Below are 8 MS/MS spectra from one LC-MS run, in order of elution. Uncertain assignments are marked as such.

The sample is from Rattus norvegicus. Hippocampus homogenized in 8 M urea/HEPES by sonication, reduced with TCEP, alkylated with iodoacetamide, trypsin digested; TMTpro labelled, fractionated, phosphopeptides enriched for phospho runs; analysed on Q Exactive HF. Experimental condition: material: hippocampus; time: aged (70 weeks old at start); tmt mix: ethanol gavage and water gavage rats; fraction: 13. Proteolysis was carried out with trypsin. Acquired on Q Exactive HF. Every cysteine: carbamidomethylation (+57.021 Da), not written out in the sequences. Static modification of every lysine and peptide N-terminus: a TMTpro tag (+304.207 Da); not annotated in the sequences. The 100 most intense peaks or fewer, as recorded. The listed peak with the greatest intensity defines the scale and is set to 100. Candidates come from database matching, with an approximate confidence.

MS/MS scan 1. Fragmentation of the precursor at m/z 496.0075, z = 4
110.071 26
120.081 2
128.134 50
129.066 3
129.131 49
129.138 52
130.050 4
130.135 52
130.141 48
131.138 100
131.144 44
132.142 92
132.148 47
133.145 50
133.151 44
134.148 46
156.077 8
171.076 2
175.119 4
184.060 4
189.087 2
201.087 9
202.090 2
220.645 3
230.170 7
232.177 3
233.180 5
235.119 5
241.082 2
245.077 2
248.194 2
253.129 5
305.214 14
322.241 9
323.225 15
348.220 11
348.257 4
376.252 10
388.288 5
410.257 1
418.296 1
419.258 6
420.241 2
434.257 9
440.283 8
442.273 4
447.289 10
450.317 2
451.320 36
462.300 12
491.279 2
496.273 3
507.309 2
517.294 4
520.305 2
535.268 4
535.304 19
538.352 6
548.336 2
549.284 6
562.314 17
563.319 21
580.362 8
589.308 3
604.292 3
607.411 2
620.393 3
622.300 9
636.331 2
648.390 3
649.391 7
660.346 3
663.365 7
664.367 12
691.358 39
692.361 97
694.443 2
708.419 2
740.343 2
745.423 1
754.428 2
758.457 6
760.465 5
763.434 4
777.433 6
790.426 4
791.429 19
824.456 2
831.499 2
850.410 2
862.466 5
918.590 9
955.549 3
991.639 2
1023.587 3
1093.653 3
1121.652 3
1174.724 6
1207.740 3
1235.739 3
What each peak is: no assignments
Peptide: unknown

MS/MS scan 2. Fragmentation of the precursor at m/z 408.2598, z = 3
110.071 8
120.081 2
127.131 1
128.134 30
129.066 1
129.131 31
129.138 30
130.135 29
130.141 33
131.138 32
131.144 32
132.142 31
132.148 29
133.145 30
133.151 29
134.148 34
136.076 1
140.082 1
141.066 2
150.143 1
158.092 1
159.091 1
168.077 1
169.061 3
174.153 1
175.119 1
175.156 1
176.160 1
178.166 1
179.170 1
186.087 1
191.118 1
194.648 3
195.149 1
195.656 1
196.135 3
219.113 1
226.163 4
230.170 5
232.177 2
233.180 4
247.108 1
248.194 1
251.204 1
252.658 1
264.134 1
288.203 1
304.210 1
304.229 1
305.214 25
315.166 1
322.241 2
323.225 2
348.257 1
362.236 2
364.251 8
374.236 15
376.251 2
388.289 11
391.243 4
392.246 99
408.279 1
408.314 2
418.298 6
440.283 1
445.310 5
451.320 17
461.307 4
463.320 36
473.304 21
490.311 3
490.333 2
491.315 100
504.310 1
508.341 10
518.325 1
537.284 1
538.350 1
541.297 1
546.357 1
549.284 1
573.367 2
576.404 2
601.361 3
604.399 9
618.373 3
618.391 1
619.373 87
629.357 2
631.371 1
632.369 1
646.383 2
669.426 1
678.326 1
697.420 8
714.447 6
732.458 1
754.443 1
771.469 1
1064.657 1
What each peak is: no assignments
Peptide: none found

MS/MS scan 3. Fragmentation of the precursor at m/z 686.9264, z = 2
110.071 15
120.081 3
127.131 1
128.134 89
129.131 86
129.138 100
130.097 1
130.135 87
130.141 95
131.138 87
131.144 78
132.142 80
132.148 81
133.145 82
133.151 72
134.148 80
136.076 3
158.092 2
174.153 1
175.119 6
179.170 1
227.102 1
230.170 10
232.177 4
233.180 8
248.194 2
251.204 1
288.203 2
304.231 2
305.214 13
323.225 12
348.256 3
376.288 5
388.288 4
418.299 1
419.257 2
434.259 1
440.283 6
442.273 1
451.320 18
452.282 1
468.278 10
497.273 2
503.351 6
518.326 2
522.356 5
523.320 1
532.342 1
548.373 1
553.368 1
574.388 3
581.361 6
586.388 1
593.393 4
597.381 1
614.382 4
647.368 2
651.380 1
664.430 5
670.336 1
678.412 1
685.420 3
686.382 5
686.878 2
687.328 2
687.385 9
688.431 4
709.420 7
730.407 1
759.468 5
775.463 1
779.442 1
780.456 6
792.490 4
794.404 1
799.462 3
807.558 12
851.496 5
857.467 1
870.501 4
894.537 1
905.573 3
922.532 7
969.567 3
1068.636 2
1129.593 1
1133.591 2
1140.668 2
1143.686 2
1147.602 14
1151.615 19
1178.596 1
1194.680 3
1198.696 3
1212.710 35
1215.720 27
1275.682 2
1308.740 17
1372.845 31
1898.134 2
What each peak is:
| m/z | ion |
|---|---|
| 451.320 | y(1) |
| 614.382 | y(2) |
| 799.462 | y(4) |
| 870.501 | y(5) |
| 969.567 | y(6) |
| 503.351 | b(2) |
| 574.388 | b(3) |
| 759.468 | b(5) |
| 922.532 | b(6) |
| 376.288 | a(1) |
| 894.537 | a(6) |
| 678.412 | precursor-NH3 2+ |
| 1372.845 | precursor |
| 136.076 | imm Y |
| 305.214 | tag ion |
| 127.131 | reporter ion |
| 128.134 | reporter ion |
| 129.131 | reporter ion |
| 129.138 | reporter ion |
| 130.135 | reporter ion |
| 130.141 | reporter ion |
| 131.138 | reporter ion |
| 131.144 | reporter ion |
| 132.142 | reporter ion |
| 132.148 | reporter ion |
| 133.145 | reporter ion |
| 133.151 | reporter ion |
| 134.148 | reporter ion |
Peptide: VVANAYK
ID confidence: 0.55

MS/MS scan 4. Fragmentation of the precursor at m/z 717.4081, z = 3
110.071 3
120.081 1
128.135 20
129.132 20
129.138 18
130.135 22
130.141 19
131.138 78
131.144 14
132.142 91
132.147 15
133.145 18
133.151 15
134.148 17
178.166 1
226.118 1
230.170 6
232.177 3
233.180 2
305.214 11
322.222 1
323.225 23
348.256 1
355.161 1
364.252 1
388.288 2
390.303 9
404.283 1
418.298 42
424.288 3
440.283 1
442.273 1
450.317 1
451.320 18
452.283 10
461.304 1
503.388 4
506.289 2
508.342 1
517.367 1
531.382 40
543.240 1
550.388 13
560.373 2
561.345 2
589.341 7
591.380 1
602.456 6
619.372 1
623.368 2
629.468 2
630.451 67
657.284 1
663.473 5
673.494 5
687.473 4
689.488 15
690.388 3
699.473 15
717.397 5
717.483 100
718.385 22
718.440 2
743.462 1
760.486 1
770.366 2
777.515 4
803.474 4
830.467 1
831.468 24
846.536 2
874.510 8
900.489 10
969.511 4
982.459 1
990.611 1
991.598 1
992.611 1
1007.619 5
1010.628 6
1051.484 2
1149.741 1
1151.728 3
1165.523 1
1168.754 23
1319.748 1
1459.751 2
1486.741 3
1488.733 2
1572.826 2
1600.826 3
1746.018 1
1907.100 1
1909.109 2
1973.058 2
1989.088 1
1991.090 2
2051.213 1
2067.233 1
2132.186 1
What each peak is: no assignments
Peptide: unidentified

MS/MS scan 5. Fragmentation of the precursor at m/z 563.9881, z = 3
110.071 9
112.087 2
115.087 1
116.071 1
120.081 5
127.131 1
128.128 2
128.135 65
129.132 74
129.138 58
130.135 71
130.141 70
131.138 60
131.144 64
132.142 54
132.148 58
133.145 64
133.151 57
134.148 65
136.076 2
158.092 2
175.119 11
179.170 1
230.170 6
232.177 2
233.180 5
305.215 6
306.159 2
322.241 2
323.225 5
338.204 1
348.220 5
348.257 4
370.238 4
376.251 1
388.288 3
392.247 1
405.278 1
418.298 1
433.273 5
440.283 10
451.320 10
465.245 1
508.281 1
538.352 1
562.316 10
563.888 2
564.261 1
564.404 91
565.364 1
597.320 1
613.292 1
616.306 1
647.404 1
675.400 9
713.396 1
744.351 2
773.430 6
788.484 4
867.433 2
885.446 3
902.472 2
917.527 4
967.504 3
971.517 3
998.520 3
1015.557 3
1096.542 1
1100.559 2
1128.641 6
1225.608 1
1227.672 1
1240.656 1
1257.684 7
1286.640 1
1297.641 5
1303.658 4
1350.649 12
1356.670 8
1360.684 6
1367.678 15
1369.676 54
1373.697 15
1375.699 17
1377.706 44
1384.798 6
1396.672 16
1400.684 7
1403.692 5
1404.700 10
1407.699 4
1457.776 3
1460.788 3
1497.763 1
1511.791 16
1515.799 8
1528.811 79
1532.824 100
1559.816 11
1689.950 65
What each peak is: no assignments
Peptide: no confident match

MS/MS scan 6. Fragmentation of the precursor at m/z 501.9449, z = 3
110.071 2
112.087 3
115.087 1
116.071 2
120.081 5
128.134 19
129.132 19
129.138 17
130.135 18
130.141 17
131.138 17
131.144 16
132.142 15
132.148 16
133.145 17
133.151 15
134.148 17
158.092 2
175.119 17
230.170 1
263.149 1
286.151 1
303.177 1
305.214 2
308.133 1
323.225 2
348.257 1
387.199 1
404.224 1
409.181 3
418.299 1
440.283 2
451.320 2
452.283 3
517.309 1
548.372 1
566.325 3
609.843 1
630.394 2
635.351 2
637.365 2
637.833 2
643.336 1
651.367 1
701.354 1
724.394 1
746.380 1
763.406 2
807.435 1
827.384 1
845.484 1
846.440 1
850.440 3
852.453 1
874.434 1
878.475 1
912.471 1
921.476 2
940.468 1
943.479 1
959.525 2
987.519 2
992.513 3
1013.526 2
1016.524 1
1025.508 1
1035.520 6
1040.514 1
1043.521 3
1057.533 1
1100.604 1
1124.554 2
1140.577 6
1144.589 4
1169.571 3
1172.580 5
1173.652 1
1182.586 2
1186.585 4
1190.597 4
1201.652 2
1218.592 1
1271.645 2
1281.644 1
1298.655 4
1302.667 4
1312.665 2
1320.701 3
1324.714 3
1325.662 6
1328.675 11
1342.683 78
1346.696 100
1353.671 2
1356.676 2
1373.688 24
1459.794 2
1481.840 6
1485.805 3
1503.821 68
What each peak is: no assignments
Peptide: unassigned

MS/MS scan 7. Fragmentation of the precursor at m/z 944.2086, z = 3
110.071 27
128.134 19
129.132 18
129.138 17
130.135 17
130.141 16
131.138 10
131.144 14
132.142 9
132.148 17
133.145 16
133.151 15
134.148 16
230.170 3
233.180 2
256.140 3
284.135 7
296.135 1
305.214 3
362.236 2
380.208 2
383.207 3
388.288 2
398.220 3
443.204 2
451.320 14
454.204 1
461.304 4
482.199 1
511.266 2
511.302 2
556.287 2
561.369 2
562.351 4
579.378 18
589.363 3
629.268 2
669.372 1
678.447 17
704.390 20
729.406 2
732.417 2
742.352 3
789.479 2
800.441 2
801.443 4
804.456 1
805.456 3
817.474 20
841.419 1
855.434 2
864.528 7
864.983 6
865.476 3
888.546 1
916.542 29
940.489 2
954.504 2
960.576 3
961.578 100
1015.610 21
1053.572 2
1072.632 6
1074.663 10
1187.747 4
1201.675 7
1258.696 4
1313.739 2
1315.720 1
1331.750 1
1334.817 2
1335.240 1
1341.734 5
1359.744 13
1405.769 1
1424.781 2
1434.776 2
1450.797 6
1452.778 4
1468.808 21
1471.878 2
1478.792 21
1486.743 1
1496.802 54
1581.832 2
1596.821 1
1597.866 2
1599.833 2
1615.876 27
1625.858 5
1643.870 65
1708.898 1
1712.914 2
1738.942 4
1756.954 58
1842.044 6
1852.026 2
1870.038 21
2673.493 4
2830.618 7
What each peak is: no assignments
Peptide: unassigned

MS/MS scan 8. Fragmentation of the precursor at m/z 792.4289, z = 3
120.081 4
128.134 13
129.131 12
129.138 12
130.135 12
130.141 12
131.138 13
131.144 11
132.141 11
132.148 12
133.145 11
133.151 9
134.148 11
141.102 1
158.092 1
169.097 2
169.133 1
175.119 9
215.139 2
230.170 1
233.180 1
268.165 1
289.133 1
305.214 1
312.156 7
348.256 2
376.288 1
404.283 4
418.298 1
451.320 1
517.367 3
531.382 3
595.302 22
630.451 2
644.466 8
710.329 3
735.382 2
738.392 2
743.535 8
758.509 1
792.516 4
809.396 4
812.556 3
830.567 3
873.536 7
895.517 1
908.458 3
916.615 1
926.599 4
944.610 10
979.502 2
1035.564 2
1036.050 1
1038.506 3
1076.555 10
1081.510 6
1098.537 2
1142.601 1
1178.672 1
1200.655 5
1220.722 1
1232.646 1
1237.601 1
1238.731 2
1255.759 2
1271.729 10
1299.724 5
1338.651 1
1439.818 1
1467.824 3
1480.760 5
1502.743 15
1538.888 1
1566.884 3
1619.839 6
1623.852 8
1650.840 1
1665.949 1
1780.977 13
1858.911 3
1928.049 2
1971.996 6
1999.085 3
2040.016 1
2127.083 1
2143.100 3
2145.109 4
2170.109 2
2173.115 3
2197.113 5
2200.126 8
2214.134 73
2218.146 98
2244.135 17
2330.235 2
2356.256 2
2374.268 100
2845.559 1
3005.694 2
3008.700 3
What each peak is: no assignments
Peptide: unidentified